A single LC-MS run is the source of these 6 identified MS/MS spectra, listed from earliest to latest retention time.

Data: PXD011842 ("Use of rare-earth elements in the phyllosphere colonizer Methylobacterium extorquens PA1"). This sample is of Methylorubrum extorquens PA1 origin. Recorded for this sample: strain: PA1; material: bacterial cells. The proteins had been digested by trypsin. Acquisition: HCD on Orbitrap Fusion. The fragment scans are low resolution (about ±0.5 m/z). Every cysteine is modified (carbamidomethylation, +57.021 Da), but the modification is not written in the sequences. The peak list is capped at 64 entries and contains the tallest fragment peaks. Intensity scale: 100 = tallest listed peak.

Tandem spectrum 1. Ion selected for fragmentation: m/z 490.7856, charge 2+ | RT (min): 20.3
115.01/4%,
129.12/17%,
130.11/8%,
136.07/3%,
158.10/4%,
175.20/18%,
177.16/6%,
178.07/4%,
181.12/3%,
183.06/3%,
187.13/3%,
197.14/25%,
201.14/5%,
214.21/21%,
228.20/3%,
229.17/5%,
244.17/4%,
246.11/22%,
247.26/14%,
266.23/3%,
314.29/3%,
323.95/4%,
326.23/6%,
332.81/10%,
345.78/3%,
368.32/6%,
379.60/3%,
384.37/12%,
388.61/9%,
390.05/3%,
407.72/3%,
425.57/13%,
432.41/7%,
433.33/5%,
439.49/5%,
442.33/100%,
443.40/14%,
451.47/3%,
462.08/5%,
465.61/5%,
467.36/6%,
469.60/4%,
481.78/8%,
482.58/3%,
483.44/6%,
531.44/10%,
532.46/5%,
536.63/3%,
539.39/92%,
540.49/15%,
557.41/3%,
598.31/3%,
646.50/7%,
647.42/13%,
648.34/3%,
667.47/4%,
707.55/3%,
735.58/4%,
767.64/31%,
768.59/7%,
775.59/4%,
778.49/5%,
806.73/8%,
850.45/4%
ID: GRPLDPVAR
Conf.: 0.99
PTMs: none; Theoretical neutral mass: 979.5563 Da; Precursor mass error: +0.3 ppm
Ions assigned: 175.20 y(1); 197.14 b(2)-NH3; 214.21 b(2); 228.20 y(2)-H2O; 229.17 y(2)-NH3; 246.11 y(2); 384.37 y(7)++; 442.33 y(4); 443.40 y(4) 13C; 539.39 b(5); 540.49 b(5) 13C; 557.41 y(5); 735.58 b(7); 767.64 y(7); 768.59 y(7) 13C; 778.49 a(8)

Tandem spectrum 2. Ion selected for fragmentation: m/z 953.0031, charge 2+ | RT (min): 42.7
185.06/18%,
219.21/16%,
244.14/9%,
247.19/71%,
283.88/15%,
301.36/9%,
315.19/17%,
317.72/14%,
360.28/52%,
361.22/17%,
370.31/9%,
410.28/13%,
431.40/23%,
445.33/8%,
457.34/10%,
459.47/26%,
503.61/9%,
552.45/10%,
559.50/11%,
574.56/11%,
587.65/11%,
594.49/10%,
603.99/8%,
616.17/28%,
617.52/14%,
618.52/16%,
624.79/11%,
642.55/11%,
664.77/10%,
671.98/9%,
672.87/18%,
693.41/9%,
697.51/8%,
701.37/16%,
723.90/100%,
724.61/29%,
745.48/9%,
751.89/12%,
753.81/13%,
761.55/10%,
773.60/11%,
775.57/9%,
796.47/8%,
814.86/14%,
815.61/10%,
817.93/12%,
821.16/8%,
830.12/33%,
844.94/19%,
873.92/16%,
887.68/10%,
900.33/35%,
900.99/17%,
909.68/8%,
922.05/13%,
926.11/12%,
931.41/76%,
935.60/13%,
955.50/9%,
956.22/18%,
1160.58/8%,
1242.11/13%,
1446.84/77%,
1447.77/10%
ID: FVLVPTSPETHGHQSLR
Conf.: 0.90
PTMs: none; Theoretical neutral mass: 1903.9904 Da; Precursor mass error: +0.6 ppm
Ions assigned: 219.21 a(2); 247.19 b(2); 360.28 b(3); 361.22 b(3) 13C; 431.40 a(4); 459.47 b(4); 503.61 y(4); 697.51 y(6); 723.90 y(13)++; 773.60 y(14)++; 821.16 y(15)-H2O++; 830.12 y(15)++; 935.60 y(8); 1446.84 y(13); 1447.77 y(13) 13C

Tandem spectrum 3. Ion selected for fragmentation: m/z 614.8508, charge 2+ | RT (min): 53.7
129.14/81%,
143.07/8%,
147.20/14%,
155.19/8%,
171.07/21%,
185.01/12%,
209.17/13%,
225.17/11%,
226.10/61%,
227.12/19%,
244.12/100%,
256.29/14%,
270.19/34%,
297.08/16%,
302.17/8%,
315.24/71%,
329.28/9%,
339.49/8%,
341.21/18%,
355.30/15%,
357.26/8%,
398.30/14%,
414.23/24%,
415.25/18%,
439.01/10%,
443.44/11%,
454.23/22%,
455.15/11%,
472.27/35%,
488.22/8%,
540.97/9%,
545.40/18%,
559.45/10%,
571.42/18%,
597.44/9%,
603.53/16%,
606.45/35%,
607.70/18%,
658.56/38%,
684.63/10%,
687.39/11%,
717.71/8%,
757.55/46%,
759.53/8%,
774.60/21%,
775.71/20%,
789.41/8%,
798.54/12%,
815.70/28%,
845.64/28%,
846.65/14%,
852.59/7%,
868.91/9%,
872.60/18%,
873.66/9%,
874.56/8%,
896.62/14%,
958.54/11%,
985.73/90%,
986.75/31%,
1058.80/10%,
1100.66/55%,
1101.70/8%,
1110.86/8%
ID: KDLDVLMVAPK
Conf.: 0.99
PTMs: none; Theoretical neutral mass: 1227.6897 Da; Precursor mass error: -2.2 ppm
Ions assigned: 129.14 y(1)-H2O; 147.20 y(1); 226.10 b(2)-H2O or y(2)-H2O; 244.12 b(2) or y(2); 315.24 y(3); 329.28 a(3); 357.26 b(3); 414.23 y(4); 454.23 b(4)-H2O; 472.27 b(4); 545.40 y(5); 571.42 b(5); 658.56 y(6); 684.63 b(6); 757.55 y(7); 798.54 b(7)-NH3; 815.70 b(7); 872.60 y(8); 873.66 y(8) 13C; 896.62 b(8)-H2O; 985.73 y(9); 986.75 y(9) 13C; 1100.66 y(10); 1101.70 y(10) 13C

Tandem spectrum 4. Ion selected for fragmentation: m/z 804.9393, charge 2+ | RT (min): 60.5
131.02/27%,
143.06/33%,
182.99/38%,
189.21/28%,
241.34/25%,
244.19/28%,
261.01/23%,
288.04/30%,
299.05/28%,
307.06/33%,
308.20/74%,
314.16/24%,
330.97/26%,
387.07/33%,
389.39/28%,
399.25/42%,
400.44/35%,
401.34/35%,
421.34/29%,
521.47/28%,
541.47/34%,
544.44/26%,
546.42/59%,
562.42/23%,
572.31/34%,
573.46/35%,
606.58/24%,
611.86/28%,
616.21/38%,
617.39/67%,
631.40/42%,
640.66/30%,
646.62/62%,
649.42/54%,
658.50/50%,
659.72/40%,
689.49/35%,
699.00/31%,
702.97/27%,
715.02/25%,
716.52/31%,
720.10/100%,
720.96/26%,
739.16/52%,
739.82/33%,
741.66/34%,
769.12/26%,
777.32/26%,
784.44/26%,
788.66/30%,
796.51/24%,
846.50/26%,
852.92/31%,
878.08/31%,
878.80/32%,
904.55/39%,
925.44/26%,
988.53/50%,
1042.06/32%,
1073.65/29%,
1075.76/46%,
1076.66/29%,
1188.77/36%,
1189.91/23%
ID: VAHLLDDGLLGTAGTR
Conf.: 0.90
PTMs: none; Theoretical neutral mass: 1607.8631 Da; Precursor mass error: +0.6 ppm
Ions assigned: 143.06 a(2); 308.20 b(3); 421.34 b(4); 544.44 y(6)-H2O; 562.42 y(6); 631.40 b(6)-H2O; 649.42 b(6); 720.10 y(14)++; 788.66 y(8); 1075.76 y(11); 1076.66 y(11) 13C; 1188.77 y(12); 1189.91 y(12) 13C

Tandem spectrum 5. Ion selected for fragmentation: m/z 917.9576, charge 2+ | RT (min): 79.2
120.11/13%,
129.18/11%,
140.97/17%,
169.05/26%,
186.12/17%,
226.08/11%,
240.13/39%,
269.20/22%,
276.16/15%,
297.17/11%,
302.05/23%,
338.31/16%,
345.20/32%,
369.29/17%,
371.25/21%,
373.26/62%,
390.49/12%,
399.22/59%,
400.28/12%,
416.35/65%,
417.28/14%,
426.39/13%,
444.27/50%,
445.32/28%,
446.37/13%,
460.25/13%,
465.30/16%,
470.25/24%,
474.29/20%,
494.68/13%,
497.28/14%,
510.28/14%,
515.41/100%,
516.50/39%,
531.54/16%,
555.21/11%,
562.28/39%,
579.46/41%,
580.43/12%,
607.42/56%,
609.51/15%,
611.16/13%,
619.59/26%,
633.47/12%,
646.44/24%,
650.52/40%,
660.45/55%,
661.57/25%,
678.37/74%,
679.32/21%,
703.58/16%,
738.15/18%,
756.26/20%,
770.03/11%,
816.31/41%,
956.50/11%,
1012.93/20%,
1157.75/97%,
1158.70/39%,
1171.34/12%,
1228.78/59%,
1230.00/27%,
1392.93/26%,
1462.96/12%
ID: FGPAAYAPDVSLMPEAAK
Conf.: 0.90
PTMs: none; Theoretical neutral mass: 1833.8971 Da; Precursor mass error: +1.9 ppm
Ions assigned: 129.18 y(1)-H2O; 373.26 b(4); 416.35 a(5); 426.39 b(5)-H2O; 444.27 b(5); 515.41 y(5); 516.50 y(5) 13C; 579.46 y(11)++; 607.42 b(6); 646.44 y(6); 660.45 b(7)-H2O; 661.57 b(7)-H2O 13C; 678.37 b(7); 679.32 b(7) 13C; 816.31 y(16)++; 1157.75 y(11); 1158.70 y(11) 13C; 1228.78 y(12); 1462.96 y(14)

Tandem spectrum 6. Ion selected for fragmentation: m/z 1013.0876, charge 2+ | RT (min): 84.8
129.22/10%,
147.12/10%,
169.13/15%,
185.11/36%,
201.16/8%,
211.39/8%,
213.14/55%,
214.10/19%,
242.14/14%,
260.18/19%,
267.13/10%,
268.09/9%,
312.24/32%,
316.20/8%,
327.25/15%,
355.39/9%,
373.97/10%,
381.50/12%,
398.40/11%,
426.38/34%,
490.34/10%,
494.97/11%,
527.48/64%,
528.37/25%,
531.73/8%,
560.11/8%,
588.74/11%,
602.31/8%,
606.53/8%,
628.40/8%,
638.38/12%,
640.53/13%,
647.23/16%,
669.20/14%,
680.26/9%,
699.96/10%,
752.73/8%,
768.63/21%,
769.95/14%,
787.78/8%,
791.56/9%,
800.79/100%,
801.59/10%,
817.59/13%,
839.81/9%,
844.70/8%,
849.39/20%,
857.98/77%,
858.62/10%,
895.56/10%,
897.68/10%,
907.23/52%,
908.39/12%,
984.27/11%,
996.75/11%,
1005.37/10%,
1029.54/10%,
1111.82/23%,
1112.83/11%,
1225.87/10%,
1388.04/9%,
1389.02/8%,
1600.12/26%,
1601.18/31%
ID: VLVNPDYIDVEKLPAVLK
Conf.: 0.99
PTMs: none; Theoretical neutral mass: 2024.1558 Da; Precursor mass error: +2.4 ppm
Ions assigned: 129.22 y(1)-H2O; 147.12 y(1); 185.11 a(2); 213.14 b(2); 242.14 y(2)-H2O; 260.18 y(2); 312.24 b(3); 398.40 a(4); 426.38 b(4); 527.48 y(5); 528.37 y(5) 13C; 638.38 b(6); 640.53 y(6); 768.63 y(7); 800.79 y(14)++; 897.68 y(8); 907.23 y(16)++; 996.75 y(9); 1029.54 b(9); 1111.82 y(10); 1112.83 y(10) 13C; 1388.04 y(12); 1389.02 y(12) 13C; 1600.12 y(14); 1601.18 y(14) 13C